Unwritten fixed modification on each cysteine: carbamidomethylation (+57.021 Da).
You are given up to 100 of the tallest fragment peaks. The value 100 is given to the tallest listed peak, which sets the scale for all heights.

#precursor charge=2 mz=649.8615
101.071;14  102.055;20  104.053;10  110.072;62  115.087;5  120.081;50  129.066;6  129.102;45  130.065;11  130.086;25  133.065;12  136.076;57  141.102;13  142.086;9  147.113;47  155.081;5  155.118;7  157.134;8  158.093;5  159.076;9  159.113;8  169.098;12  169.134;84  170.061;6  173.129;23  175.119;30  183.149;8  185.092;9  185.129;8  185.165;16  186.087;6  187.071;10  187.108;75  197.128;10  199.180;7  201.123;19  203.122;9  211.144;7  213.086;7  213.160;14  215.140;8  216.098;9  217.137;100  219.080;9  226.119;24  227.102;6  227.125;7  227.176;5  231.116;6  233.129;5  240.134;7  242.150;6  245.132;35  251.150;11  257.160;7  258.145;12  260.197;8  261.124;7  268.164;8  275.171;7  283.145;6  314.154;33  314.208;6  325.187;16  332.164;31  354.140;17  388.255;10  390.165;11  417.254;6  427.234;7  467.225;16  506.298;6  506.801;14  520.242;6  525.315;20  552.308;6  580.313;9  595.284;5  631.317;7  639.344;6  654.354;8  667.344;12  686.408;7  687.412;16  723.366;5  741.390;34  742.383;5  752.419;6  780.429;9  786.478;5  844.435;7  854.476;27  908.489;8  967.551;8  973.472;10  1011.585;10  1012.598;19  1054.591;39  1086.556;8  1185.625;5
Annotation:
y1 +K 147.11
y2 +Q 275.17
y3 +L 388.26
y4 +H 525.32
y5 +E 654.35
y6 +S 741.39
y7 +I 854.48
y8 +L 967.55
y9 +S 1054.59
y10 +M 1185.63
b2 +IM 245.13
b3 +S 332.16
y1-H2O 129.10
y1-NH3 130.09
y2-H2O 257.16
y2-NH3 258.15
b2-H2O 227.13
b3-H2O 314.15
b4-H2O 427.23
a2 217.14
int(SLI) 314.21
int(SEH) 354.14
int(ISEH) 467.23
Imm-Q 101.07
Imm-E 102.06
Imm-M 104.05
Imm-H 110.07
Best hit: IMSLISEHLQK
ID confidence: 99%
Other candidates: none
Modifications: none
Formula: C57H99N15O17S
Mass error: +1.6 ppm
Intensity explained: 42%
Bonds covered: 10 of 10
Measured neutral mass: 1297.708 Da

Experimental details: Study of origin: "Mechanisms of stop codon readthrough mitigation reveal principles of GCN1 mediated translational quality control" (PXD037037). The study's record names Caenorhabditis elegans and Homo sapiens. Digestion enzyme: trypsin. Precursors were fragmented using HCD; instrument: Q Exactive HF.